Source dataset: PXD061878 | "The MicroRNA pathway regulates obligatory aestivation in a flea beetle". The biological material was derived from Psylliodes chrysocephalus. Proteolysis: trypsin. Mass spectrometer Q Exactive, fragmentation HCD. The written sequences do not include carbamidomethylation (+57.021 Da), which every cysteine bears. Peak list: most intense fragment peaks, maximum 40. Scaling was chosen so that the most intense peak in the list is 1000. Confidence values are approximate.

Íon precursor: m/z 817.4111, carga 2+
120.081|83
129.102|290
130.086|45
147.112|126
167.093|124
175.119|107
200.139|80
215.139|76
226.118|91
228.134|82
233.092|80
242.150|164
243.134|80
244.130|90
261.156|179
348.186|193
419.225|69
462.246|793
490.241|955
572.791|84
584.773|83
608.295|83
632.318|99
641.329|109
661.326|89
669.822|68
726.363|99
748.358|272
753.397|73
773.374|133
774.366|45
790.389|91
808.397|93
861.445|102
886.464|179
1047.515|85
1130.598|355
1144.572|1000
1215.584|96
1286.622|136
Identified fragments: y1 147.112; y2 261.156; y3 348.186; y4 419.225; y7 661.326; y8 748.358; y9 861.445; y10 1047.515; y12 2+ 641.329; y13 2+ 669.822; y14 2+ 726.363; b5 490.241; b7 773.374; b8 886.464; b11 1144.572; b11 2+ 572.791; b12 1215.584; b12 2+ 608.295; b13 1286.622; y1-H2O 129.102; y1-NH3 130.086; y2-NH3 244.130; y12-H2O 2+ 632.318; a5 462.246; precursor-H2O 2+ 808.397; ALG internal 242.150
Sequence: (-17.03)-QALGHPWISGNAASNK [99%]
Modified residues: cyclisation to pyroglutamate on the N-terminus; Theoretical neutral mass: 1632.8009 Da; Mass error: +4.2 ppm; Bond coverage: 13 of 15; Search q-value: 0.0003; Protein: Calcium/calmodulin-dependent protein kinase type 1 (PSYICH_LOCUS4137, A0A9P0CP16); Residues: 275-290; Neutral mass: 1632.808 Da